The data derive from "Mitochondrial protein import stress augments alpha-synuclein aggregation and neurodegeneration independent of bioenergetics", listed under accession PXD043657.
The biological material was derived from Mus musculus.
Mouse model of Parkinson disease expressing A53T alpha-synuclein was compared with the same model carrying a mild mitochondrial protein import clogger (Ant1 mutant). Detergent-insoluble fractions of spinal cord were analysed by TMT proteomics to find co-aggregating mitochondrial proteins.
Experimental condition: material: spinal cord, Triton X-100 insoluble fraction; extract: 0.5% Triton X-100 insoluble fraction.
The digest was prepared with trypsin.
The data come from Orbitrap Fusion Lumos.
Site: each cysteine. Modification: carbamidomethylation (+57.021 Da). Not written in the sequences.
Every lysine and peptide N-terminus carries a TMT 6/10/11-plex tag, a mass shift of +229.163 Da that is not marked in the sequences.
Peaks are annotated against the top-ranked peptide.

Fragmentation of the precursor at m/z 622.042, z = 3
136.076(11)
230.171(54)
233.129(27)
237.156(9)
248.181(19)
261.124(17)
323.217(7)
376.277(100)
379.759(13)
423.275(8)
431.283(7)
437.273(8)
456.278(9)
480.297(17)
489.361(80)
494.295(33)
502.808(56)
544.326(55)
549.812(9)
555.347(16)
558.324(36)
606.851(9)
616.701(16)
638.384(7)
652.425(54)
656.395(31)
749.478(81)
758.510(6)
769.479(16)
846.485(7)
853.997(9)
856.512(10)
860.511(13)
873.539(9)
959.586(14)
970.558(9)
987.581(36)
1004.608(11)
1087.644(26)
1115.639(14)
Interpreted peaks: 136.076 is immonium Y, 230.171 is cleaved tag, 233.129 is internal PY-CO, 237.156 is b2++, 261.124 is internal PY, 376.277 is y1, 437.273 is b6++, 456.278 is b2-NH3, 489.361 is y2, 494.295 is b7++, 549.812 is b8-NH3++, 555.347 is b3-NH3, 558.324 is b8++, 606.851 is b9++, 652.425 is y3, 656.395 is b4-NH3, 749.478 is y4, 769.479 is b5-NH3, 856.512 is b6-NH3, 860.511 is y5-NH3, 873.539 is b6, 959.586 is a7, 970.558 is b7-NH3, 987.581 is b7, 1087.644 is a8, 1115.639 is b8
Proposed sequence: SRVTLSNQPYIK - near certain, 99%
Molecular formula: C78[13C]8H144N20[15N]2O23
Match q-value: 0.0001
Organism: Mus musculus
Precursor neutral mass: 1863.104 Da